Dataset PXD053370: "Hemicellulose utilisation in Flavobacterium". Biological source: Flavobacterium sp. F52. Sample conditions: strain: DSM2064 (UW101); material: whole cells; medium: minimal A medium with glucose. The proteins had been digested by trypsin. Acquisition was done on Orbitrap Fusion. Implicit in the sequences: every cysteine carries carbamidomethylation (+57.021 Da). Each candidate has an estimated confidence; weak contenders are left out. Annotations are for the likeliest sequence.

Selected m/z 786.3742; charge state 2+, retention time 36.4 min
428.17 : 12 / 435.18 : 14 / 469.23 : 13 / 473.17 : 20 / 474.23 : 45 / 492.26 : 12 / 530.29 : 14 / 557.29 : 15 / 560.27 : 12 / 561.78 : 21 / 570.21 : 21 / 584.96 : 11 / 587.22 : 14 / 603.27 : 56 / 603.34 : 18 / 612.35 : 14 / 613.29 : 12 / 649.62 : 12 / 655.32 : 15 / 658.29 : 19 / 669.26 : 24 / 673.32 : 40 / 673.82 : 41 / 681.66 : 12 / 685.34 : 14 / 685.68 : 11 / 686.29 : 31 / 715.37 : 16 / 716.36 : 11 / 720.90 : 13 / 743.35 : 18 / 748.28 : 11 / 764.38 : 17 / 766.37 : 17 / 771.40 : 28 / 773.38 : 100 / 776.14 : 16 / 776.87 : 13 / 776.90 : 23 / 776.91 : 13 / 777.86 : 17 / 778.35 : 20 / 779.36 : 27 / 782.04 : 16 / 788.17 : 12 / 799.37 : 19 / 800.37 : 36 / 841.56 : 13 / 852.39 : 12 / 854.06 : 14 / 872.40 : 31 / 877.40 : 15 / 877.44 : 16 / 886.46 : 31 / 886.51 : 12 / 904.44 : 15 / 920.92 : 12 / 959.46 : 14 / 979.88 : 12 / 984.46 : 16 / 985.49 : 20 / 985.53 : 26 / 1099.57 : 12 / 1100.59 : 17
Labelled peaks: 473.17 b4, 474.23 y4, 587.22 b5, 603.27 y5, 658.29 a6, 669.26 b6-NH3, 686.29 b6, 716.36 y6, 773.38 y7, 777.86 parent-NH3^2, 799.37 b7, 886.46 y8, 985.53 y9, 1099.57 y10
Ranked matches:
- NDGWNVIGIEPSDR: 99%
Modified residues: none | Monoisotopic mass: 1570.7376 Da | Mass error: -2.4 ppm | Backbone bonds with an ion: 7 of 13